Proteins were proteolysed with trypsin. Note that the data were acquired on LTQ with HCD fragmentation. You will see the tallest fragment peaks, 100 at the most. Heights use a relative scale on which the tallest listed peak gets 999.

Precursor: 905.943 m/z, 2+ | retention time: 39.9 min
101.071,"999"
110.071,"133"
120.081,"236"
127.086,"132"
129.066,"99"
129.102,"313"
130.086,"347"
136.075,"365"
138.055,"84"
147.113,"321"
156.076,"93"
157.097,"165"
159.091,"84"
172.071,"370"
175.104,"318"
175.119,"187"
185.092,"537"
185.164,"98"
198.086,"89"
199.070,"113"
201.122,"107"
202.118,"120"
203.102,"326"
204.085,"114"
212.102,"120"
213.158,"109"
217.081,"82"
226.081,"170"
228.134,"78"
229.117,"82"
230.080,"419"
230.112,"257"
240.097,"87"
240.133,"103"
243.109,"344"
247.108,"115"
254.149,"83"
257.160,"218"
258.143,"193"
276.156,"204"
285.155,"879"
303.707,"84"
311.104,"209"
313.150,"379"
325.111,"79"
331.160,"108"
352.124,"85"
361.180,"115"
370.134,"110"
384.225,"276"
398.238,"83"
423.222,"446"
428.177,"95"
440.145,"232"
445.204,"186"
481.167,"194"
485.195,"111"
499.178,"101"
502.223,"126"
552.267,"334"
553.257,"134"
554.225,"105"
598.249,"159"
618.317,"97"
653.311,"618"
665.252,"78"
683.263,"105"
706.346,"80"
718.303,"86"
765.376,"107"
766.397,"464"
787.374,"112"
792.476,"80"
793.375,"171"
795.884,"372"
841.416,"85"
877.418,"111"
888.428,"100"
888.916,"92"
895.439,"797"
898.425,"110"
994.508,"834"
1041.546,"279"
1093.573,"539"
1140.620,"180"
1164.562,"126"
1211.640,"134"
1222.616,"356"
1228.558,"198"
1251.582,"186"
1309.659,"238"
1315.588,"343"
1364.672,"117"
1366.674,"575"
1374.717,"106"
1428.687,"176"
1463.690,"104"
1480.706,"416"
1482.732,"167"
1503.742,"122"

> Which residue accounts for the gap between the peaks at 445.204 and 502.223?
Spacing 57.019 -> glycine (G), residue mass 57.021.

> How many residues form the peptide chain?
16 amino acid residues.

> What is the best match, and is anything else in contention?
TTQNGSEVVELTEFEK
How sure: near certain

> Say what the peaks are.
147.113 is y1; 276.156 is y2; 423.222 is y3; 552.267 is y4; 653.311 is y5; 766.397 is y6; 895.439 is y7; 994.508 is y8; 1093.573 is y9; 1222.616 is y10; 1309.659 is y11; 1366.674 is y12; 1480.706 is y13; 203.102 is b2; 331.160 is b3; 445.204 is b4; 502.223 is b5; 718.303 is b7; 129.102 is y1-H2O; 130.086 is y1-NH3; 258.143 is y2-H2O; 877.418 is y7-H2O; 1463.690 is y13-NH3; 795.884 is y14-H2O++; 185.092 is b2-H2O; 313.150 is b3-H2O; 428.177 is b4-NH3; 485.195 is b5-NH3; 898.425 is b9-H2O; 175.104 is a2; 172.071 is internal-NG; 199.070 is internal-SE-H2O; 201.122 is internal-EV-CO; 202.118 is internal-TQ-CO; 212.102 is internal-TQ-H2O; 217.081 is internal-SE; 229.117 is internal-EV; 230.112 is internal-TQ; 243.109 is internal-QN; 101.071 is imm(Q); 120.081 is imm(F)

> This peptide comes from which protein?
Cytosolic sulfotransferase 16 (SOT16, Q9C9D0), residues 5 to 20 (not unique: other genes encoding it, 2).

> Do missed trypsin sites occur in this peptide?
The peptide contains none.